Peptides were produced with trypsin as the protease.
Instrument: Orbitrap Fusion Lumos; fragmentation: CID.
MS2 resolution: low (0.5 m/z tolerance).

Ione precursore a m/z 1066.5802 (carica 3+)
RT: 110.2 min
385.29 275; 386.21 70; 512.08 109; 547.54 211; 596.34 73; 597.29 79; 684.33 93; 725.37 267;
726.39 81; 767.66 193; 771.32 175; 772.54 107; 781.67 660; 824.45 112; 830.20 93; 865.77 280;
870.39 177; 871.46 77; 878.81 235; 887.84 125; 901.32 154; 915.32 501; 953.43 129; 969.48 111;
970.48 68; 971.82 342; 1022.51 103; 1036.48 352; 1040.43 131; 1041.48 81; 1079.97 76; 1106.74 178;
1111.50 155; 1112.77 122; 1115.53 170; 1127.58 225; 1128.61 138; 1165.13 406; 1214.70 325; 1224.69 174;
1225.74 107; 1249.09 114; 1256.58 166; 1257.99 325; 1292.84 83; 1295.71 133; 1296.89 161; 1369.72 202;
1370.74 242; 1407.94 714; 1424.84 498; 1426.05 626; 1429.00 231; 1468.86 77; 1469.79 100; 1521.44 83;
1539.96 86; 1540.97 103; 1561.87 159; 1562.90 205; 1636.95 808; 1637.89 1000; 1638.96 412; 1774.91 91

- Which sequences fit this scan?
  (+229.16)-IGPVEVESALAEHPAVLESAVVSSPDPIR
Confidence in the match: 0.99
Other possibilities: n/a

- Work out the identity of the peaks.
  385.29 y3 | 596.34 b4 | 597.29 y5 | 684.33 y6 | 725.37 b5 | 726.39 b5 M+1 | 771.32 y7 | 781.67 b13^2 | 824.45 b6 | 830.20 b14^2 | 865.77 b15^2 | 870.39 y8 | 871.46 y8 M+1 | 887.84 y17^2 | 901.32 y26^3 | 915.32 b16^2 | 953.43 b7 | 969.48 y9 | 970.48 y9 M+1 | 971.82 b17^2 | 1022.51 b8-18 or y10-18 | 1036.48 b18^2 | 1111.50 b9 | 1115.53 b20^2 | 1127.58 y11 | 1128.61 y11 M+1 | 1165.13 b21^2 | 1224.69 b10 | 1225.74 b10 M+1 | 1256.58 y12 | 1257.99 b23^2 | 1295.71 b11 | 1369.72 y13 | 1424.84 b12 | 1468.86 y14 | 1539.96 y15 | 1561.87 b13 | 1636.95 y16 | 1637.89 y16 M+1

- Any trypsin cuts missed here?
  Zero missed sites.

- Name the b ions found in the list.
  b4, b5, b6, b7, b9, b10, b11, b12, b13, b14, b15, b16, b17, b18, b20, b21 and b23.

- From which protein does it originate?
  Acyl-coenzyme A synthetase ACSM5, mitochondrial (Acsm5, Q8BGA8), residues 481 to 509.